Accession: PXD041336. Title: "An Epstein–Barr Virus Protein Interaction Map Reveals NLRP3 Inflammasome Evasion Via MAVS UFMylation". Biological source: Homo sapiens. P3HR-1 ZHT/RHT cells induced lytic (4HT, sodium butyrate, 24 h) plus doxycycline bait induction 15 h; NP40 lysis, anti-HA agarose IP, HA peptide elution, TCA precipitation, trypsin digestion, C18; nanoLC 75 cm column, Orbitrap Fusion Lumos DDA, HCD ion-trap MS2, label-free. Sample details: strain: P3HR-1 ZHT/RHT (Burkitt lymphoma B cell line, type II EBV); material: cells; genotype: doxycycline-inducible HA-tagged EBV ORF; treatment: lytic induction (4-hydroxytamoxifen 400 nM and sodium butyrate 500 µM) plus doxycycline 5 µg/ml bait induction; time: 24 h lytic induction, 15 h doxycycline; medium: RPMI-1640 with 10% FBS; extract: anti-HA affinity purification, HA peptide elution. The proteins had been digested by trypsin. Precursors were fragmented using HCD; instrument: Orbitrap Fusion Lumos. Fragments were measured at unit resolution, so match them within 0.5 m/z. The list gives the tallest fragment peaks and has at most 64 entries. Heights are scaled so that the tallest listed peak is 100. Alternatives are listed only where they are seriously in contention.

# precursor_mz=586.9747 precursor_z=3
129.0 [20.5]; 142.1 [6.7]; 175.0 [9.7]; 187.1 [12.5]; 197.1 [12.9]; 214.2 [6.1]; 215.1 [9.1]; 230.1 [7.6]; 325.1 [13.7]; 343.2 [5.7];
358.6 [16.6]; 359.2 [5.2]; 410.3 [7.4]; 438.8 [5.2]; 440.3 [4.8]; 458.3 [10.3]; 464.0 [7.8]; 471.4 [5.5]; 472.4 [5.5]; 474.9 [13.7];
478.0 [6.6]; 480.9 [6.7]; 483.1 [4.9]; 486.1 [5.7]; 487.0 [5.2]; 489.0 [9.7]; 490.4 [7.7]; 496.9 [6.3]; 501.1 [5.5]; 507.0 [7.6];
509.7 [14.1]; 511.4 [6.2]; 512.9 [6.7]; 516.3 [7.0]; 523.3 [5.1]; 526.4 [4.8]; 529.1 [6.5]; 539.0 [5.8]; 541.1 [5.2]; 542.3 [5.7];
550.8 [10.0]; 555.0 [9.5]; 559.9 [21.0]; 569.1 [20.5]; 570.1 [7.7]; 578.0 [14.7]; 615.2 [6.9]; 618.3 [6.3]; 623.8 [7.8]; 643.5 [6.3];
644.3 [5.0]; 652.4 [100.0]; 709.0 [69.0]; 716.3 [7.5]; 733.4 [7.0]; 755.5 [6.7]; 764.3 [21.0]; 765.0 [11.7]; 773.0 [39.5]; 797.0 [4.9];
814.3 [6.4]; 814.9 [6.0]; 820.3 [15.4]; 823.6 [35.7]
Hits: {"ITQLGQSAEDLQGSRR": "almost certain"}
Mods: none
Precursor error: +0.1 ppm
Share of listed intensity explained: 52%
Cleavages seen: 10 of 15
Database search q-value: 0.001
Organism: Homo sapiens
Observed mass: 1757.902 Da
Peak assignments:
mz,ion
175.0,y_1
187.1,a_2
197.1,b_2-H2O
215.1,b_2
325.1,b_3-H2O
343.2,b_3
358.6,y_6²⁺
458.3,y_4-NH3
480.9,y_8²⁺
516.3,y_9²⁺
550.8,y_10-H2O²⁺
559.9,y_10²⁺
623.8,y_11²⁺
652.4,y_12²⁺
709.0,y_13²⁺
716.3,y_6
773.0,y_14²⁺
823.6,y_15²⁺